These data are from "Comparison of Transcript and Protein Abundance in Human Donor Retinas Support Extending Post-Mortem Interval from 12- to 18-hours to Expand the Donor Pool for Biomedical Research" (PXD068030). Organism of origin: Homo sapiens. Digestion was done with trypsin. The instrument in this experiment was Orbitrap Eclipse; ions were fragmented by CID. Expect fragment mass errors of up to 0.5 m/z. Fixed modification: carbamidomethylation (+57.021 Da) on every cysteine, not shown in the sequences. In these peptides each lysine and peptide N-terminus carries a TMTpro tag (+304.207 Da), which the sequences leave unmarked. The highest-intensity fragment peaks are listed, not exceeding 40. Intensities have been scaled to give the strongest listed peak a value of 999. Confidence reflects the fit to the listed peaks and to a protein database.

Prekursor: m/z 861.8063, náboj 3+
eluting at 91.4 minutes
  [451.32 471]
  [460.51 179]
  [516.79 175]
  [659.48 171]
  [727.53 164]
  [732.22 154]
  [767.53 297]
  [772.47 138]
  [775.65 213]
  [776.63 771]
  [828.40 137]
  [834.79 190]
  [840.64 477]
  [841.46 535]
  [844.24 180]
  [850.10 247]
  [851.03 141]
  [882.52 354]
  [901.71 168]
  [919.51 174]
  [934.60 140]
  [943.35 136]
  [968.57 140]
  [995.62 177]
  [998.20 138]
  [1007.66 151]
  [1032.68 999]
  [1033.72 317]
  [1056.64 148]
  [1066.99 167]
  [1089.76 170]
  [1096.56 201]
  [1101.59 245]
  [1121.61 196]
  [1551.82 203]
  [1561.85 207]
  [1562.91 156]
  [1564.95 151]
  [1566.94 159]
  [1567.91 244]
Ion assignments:
| m/z | ion |
|---|---|
| 451.32 | y1 +K |
| 1121.61 | y7 |
| 1551.82 | y11 |
| 776.63 | y11^2 |
| 1096.56 | y17^2 |
| 659.48 | b4 |
| 772.47 | b5 +I |
| 919.51 | b6 +F |
| 460.51 | b6^2 |
| 1032.68 | b7 +I |
| 732.22 | b11^2 |
| 775.65 | b12^2 +S |
| 1066.99 | b17^2 |
| 767.53 | y11-H2O^2 |
| 1007.66 | b16-H2O^2 |
| 1033.72 | b7 isotope |
Putative peptide: SPGIIFIPGYLSYM(ox)N(deam)GTK
Estimated probability: 0.80
Measured neutral mass: 2582.397 Da